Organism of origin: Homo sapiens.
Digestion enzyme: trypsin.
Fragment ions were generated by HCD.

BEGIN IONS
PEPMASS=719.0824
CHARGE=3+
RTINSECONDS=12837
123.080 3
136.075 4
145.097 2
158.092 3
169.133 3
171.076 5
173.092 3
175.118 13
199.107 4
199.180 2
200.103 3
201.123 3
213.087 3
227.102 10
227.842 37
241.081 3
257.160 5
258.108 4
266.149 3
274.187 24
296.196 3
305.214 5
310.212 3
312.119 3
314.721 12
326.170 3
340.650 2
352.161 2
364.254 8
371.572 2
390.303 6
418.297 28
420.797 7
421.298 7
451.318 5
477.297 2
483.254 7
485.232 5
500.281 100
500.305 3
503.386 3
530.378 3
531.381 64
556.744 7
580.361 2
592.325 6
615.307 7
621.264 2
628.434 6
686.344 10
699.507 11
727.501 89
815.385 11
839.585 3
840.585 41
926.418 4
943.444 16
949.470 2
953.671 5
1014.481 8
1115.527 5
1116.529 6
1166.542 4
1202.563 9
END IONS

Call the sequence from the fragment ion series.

Precursor m/z = 719.0824, charge = 3+, neutral mass = 2154.225 Da.

The y ions, taken from the C-terminus, build up from water plus a proton (19.018):
y1 175.118: +156.100 = R
y2 274.187: +99.069 = V
y4 500.281: +226.094 = a gap (could be E + P, in either order)
y5 615.307: +115.026 = D
y6 686.344: +71.037 = A
y7 815.385: +129.041 = E
y8 943.444: +128.059 = Q
y9 1014.481: +71.037 = A
y10 1115.527: +101.046 = T
y11 1202.563: +87.036 = S
Step from the final y ion to the whole peptide (MH+): 952.67 = a gap, left open

The b ladder begins at 1.007 (a proton) and is read from the N-terminus:
b1 418.297: +417.290 = L/I with the terminal +304.21
b2 531.381: +113.084 = L/I
b3 628.434: +97.053 = P
b4 727.501: +99.067 = V
b5 840.585: +113.084 = L/I
b6 953.671: +113.086 = L/I

These steps get as far as [TMTpro]-LLPVLLSTAQEAD{226.094}VR, leaving the gaps open. Read L as L or I.

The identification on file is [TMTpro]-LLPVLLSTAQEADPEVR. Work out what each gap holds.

The gap of 226.094 is PE, calculated 226.095.
The whole peptide comes to 2154.222 Da, against 2154.225 measured.

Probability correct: 99%
Fragment annotation: 145.097 is int(TA-CO), 158.092 is y1-NH3+, 173.092 is int(TA), 175.118 is y1+, 199.107 is int(PE-CO), 200.103 is int(AQ), 201.123 is int(LS), 213.087 is int(DP), 227.102 is int(PE), 257.160 is y2-NH3+, 258.108 is int(QE), 274.187 is y2+, 305.214 is cleaved tag, 310.212 is int(LPV), 326.170 is int(PEV), 390.303 is a1+, 418.297 is b1+, 483.254 is y4-NH3+, 500.281 is y4+, 503.386 is a2+, 531.381 is b2+, 615.307 is y5+, 628.434 is b3+, 686.344 is y6+, 699.507 is a4+, 727.501 is b4+, 815.385 is y7+, 840.585 is b5+, 926.418 is y8-NH3+, 943.444 is y8+, 953.671 is b6+, 1014.481 is y9+, 1115.527 is y10+, 1116.529 is y10+ 13C, 1202.563 is y11+